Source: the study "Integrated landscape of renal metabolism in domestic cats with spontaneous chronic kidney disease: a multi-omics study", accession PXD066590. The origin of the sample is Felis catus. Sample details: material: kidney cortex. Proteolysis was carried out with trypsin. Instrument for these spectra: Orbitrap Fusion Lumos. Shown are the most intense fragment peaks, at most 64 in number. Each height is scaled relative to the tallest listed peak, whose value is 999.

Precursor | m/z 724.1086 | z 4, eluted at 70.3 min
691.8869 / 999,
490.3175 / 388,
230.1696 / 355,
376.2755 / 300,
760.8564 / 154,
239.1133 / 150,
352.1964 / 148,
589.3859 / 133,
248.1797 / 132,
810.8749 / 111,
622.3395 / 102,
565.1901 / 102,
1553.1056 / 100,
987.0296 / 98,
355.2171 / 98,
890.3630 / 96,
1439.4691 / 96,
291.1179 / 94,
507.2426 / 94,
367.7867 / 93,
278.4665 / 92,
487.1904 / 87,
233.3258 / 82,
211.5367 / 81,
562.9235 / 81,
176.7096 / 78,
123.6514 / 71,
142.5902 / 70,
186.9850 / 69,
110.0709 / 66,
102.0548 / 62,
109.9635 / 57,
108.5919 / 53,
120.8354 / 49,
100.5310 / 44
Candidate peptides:
1. [TMT6plex]-THIMPTEFSSC[Carbamidomethyl]PLNSDEEVNK[TMT6plex], very likely
Mods: a TMT 6/10/11-plex tag on the N-terminus, carbamidomethylation on C11 and a TMT 6/10/11-plex tag on K21; Chemical formula: C118[13C]8H199N29[15N]2O42S2; Calculated mass: 2892.4039 Da; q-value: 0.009; From protein: Chromosome 11 open reading frame 54 (CD1H11orf54, A0ABI7XIT2); Protein positions: 199-219; Order not shown by the fragments: T1-C11, P12-E18
Assigned peaks: y1 = 376.28, y2 = 490.32, y3 = 589.39, b11++ = 760.86, E immonium = 102.05, H immonium = 110.07, tag ion = 230.17